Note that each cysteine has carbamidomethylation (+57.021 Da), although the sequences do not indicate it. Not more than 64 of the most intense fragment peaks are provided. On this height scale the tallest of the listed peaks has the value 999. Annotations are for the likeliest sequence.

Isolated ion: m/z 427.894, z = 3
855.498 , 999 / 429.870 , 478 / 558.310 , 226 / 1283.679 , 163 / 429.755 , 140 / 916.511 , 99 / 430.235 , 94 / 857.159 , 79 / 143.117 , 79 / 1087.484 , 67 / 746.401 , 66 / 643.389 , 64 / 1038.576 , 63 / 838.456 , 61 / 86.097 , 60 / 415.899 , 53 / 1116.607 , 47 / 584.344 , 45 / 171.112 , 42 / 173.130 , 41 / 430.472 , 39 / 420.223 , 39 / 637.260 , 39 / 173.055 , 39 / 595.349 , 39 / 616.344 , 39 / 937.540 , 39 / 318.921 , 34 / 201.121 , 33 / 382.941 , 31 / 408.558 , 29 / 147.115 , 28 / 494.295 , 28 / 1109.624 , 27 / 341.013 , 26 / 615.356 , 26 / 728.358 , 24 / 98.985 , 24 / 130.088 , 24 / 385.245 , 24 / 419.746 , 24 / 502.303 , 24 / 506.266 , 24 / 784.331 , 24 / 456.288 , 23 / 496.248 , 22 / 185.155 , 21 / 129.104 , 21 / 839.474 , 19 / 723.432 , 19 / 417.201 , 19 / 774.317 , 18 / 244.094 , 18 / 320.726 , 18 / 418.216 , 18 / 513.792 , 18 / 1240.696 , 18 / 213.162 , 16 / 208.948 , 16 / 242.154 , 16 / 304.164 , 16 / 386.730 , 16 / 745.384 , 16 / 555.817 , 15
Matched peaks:
y1-NH3	130.088
y1	147.115
b2	173.055
b3	244.094
y4	494.295
y5	595.349
y6	723.432
y7	838.456
y8	937.540
y9	1038.576
y10	1109.624
Top hit: DGATVDKTFTVK
Reliability: fairly confident, 90%
Mods: none | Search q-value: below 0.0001 | Order not shown by the fragments: D1-G2, F9-V11

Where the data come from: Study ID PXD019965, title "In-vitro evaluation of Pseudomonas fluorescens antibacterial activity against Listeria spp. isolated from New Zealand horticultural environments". Source species: Pseudomonas fluorescens. Peptides were generated by digestion with trypsin. Spectra from TripleTOF 6600.